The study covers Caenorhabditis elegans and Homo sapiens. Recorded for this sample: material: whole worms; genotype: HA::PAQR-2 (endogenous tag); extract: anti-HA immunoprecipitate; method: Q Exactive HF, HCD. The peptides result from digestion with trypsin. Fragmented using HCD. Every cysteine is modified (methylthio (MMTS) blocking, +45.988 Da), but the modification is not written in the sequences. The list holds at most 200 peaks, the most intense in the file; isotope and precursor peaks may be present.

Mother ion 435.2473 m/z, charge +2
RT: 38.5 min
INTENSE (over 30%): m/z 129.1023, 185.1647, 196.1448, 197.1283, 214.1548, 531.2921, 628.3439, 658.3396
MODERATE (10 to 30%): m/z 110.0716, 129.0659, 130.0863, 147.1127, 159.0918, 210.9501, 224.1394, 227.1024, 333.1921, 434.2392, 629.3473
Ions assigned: {"129.1023": "y1-H2O", "130.0863": "y1-NH3", "147.1127": "y1", "159.0918": "imm W", "214.1548": "a2", "224.1394": "b2-H2O", "333.1921": "y2", "531.2921": "y4", "628.3439": "y5", "629.3473": "y5 isotope"}
Putative peptide: QLPPTWK, 99%
Modifications: none
Molecular formula: C42H64N10O10
Monoisotopic mass: 868.4807 Da
Share of listed intensity explained: 57%
Backbone bonds with an ion: 4 of 6
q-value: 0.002
Protein match: Small ribosomal subunit protein uS15 (rps-13, P51404)
Position in protein: 134-140
Precursor neutral mass: 868.480 Da
Stretches of unproven order: Q1-L2, P4-T5